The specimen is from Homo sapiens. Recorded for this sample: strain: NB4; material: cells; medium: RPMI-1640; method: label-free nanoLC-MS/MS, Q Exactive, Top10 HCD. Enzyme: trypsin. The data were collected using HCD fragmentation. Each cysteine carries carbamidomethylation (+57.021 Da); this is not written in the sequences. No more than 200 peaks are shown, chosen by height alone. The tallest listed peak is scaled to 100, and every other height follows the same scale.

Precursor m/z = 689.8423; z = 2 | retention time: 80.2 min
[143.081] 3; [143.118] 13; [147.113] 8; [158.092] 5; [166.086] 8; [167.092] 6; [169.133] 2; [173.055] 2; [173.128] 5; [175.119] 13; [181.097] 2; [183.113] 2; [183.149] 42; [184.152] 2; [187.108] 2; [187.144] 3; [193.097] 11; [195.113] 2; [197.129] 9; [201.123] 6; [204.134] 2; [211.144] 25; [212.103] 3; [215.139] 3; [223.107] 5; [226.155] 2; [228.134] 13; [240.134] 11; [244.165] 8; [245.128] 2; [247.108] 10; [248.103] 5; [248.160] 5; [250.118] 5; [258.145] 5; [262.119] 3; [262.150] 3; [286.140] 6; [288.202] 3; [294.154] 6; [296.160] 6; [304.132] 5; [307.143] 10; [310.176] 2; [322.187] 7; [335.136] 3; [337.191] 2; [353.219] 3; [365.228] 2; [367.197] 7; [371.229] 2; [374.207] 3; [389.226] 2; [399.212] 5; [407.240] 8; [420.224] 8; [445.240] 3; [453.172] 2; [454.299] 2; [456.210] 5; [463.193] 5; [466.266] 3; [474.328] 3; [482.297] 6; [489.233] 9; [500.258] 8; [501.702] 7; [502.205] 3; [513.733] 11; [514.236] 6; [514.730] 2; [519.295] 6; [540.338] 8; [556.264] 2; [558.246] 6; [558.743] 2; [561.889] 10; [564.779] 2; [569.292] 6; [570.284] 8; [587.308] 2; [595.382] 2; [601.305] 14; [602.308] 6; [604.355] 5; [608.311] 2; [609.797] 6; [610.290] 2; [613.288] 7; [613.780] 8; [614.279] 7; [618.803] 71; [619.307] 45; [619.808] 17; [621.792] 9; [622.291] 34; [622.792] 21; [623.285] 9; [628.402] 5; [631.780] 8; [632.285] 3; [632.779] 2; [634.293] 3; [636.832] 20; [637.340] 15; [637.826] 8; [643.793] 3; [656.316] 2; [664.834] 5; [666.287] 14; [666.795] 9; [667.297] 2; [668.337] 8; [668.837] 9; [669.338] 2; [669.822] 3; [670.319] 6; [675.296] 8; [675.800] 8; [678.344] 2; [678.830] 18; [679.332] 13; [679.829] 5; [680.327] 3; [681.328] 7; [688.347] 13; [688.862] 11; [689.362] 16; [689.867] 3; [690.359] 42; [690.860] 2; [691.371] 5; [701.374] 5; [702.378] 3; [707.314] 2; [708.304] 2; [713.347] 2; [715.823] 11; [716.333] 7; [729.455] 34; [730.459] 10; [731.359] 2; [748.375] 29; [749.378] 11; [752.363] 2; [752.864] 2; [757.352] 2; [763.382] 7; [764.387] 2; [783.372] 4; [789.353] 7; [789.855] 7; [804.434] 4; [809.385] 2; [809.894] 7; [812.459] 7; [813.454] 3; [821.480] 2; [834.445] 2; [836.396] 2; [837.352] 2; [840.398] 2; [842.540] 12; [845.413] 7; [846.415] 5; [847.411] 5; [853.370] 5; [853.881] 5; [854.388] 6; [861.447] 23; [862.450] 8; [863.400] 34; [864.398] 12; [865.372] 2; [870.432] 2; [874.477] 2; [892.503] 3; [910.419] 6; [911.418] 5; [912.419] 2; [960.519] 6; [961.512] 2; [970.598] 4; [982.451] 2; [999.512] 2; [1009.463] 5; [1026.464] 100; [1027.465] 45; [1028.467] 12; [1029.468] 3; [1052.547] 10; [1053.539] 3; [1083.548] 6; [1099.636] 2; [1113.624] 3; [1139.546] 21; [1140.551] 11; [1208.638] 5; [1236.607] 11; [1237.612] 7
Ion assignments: y1 at 175.119, y2 at 262.150, y3 at 399.212, y4 at 500.258, y5 at 601.305, y6 at 748.375, y7 at 863.400, y8 at 1026.464, y8^2+ at 513.733, y9 at 1139.546, y10 at 1236.607, y10^2+ at 618.803, b1 at 143.081, b2 at 240.134, b3 at 353.219, y1-NH3 at 158.092, y10-H2O^2+ at 609.797, y10-NH3^2+ at 610.290, precursor-NH3^2+ at 681.328, int PIY at 374.207, int PIYD at 489.233, y8^2+ M+1 at 514.236, y5 M+1 at 602.308, y10^2+ M+1 at 619.307, y10^2+ M+2 at 619.808, y6 M+1 at 749.378, y7 M+1 at 864.398, y8 M+1 at 1027.465, y8 M+2 at 1028.467, y8 M+3 at 1029.468, y9 M+1 at 1140.551, y10 M+1 at 1237.612
Peptide: (carb)-VPIYDFTTHSR (confidence 99%)
PTMs: carbamylation on the N-terminus
Elemental formula: C62H91N17O19
Explained intensity: 34%
Bond coverage: 10 of 10
Source protein: Uridine-cytidine kinase-like 1 (UCKL1, Q9NWZ5)
Position in protein: 180-190
Protein's organism: Homo sapiens
Measured neutral mass: 1377.670 Da
Stretches of unproven order: none